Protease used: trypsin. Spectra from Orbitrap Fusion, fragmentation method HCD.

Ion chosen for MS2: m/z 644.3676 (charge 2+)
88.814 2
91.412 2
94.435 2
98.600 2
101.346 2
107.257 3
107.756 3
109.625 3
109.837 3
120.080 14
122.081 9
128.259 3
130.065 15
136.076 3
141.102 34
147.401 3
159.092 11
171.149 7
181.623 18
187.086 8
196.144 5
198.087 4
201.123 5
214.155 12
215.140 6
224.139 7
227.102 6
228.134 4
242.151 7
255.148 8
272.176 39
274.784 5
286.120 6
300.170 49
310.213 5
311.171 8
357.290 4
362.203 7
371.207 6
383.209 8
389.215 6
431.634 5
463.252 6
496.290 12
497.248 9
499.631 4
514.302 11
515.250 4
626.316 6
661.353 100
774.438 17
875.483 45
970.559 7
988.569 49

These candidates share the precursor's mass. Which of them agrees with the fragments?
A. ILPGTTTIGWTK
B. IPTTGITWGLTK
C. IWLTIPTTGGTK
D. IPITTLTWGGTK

(C)

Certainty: high
Assignments: 661.353 (y7), 300.170 (b2), 988.569 (y10), 875.483 (y9), 272.176 (a2), 774.438 (y8), 496.290 (b4-H2O), 159.092 (W immonium), 514.302 (b4), 970.559 (y10-H2O), 362.203 (y4), 463.252 (y5), 215.140 (internal LT), 515.250 (internal PTTGGT)